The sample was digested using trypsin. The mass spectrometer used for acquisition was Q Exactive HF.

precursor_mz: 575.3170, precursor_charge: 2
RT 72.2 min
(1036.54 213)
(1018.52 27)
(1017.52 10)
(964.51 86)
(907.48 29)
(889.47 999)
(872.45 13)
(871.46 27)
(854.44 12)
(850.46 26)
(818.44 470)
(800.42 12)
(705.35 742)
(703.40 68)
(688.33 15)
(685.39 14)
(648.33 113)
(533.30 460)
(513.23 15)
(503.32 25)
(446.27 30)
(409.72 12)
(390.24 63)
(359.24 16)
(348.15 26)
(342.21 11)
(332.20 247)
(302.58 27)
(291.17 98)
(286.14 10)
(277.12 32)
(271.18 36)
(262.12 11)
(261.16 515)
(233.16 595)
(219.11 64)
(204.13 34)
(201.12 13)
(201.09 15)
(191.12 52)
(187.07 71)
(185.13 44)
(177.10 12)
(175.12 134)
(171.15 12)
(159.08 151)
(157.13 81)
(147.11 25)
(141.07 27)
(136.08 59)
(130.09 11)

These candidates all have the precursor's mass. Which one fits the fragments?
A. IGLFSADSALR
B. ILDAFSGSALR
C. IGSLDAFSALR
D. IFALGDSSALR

Answer: D
b and y ions matched to peaks: 4 for A, 4 for B, 4 for C and 12 for D.

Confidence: very high, 99%
Annotated peaks: int SA-H2O 141.07; int AL-CO 157.13; int SA 159.08; y1 175.12; int AL 185.13; int FA-CO 191.12; int FA 219.11; a2 233.16; b2 261.16; y2-NH3 271.18; int LGD 286.14; b3 332.20; y3-NH3 342.21; y3 359.24; y8++ 409.72; y4 446.27; y5 533.30; y6 648.33; y7-NH3 688.33; y7 705.35; y8-H2O 800.42; y8 818.44; y9-H2O 871.46; y9-NH3 872.45; y9 889.47; y10 1036.54
Likely interfering peptide: DAGGFEALVSGK [z=2] - y1 147.11; b2 187.07; y2 204.13; y3 291.17; y4 390.24; y5 503.32; y7 703.40; y8 850.46; y9 907.48; y10 964.51